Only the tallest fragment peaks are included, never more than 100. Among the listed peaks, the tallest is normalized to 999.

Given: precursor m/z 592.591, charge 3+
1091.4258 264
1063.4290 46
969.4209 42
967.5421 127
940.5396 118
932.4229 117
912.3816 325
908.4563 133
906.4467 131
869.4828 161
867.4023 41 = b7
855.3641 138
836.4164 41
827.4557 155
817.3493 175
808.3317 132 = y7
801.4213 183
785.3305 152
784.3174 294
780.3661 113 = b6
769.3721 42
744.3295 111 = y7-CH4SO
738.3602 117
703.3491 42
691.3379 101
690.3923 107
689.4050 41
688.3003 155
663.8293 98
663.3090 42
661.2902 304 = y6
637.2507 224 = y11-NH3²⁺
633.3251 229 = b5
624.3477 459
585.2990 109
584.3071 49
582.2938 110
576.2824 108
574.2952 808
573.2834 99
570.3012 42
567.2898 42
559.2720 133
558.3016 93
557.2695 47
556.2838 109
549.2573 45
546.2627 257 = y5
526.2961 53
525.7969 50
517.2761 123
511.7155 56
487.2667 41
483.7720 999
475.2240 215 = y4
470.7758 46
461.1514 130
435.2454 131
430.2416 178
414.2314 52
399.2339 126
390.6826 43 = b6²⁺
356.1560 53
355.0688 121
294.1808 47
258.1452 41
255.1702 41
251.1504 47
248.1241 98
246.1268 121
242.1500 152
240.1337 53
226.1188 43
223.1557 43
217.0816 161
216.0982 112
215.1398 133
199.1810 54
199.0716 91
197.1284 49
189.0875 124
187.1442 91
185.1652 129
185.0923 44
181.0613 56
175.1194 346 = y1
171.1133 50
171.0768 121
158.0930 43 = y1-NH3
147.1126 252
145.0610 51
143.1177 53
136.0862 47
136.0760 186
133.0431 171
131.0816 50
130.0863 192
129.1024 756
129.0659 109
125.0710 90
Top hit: KLEDFM[+15.9949]STM[+15.9949]DANGER [90%]
Modified residues: oxidation on M6 and oxidation on M9
Molecular formula: C71H114N20O29S2
Theoretical neutral mass: 1774.7502 Da
Backbone bonds with an ion: 8 of 14
Measured neutral mass: 1774.751 Da
Order taken from the database: K1-F5, N12-E14
Likely co-fragmented peptide: RLEC[+57.0215]EEC[+57.0215]GGLGSPTGR, charge 3, m/z 593.27; its peaks: 399.2339 b3; 430.2416 y4; 517.2761 y5; 574.2952 y6; 801.4213 y9; 817.3493 b6; 1091.4258 b9

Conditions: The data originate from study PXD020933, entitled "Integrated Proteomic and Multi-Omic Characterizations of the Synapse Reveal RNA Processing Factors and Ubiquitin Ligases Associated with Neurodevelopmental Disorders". Organisms in this study: Homo sapiens and Mus musculus. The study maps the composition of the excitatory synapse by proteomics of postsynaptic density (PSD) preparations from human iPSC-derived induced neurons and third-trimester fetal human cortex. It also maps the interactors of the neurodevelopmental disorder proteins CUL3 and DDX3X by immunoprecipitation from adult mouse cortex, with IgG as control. Proteins were subjected to digestion with trypsin. Run on Q Exactive, fragmented with HCD.